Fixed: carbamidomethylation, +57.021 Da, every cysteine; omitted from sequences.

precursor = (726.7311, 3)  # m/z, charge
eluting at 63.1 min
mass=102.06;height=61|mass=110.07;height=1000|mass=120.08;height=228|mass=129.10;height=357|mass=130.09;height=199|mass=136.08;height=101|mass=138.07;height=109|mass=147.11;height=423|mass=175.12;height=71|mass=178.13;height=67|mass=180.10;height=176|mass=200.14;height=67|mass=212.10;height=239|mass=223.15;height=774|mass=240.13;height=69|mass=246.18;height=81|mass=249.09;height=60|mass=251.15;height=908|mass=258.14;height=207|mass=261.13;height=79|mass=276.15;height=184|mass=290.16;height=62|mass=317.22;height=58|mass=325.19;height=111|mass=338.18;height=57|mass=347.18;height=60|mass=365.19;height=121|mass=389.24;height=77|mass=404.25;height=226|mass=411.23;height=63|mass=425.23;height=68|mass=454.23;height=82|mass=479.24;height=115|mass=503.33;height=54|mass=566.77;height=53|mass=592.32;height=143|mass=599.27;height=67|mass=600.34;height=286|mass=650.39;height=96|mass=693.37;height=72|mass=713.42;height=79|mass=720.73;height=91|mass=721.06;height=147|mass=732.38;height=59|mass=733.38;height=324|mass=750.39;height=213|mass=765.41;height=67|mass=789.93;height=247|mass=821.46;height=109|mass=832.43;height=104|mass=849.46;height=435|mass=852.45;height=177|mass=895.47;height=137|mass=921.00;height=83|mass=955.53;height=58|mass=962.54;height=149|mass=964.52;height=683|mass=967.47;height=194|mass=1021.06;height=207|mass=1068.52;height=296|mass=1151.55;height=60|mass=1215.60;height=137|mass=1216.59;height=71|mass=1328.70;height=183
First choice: HLSSLSAIREELELPNIEK
Estimated confidence: almost certain
Elemental formula: C95H160N26O32; Calculated mass: 2177.1692 Da; Precursor mass error: +1.0 ppm; Explained intensity: 60%; Bond coverage: 8 of 18; Stretches of unproven order: S4-E13, P15-N16
Labelled peaks: 102.06: immonium E, 110.07: immonium H, 129.10: y1-H2O, 130.09: y1-NH3, 147.11: y1, 212.10: PN internal, 223.15: a2, 251.15: b2, 258.14: y2-H2O, 276.15: y2, 325.19: LPN internal, 338.18: b3, 389.24: y3, 454.23: ELPN internal, 600.34: y5, 713.42: y6, 720.73: precursor-H2O 3+, 721.06: precursor-NH3 3+, 733.38: b13 2+, 789.93: b14 2+, 895.47: b16 2+, 921.00: y16 2+, 964.52: y17 2+, 1021.06: y18 2+

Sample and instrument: Species: Homo sapiens. Conditions of this sample: material: ejaculated spermatozoa. Proteolysis: trypsin. Peptides were fragmented with HCD.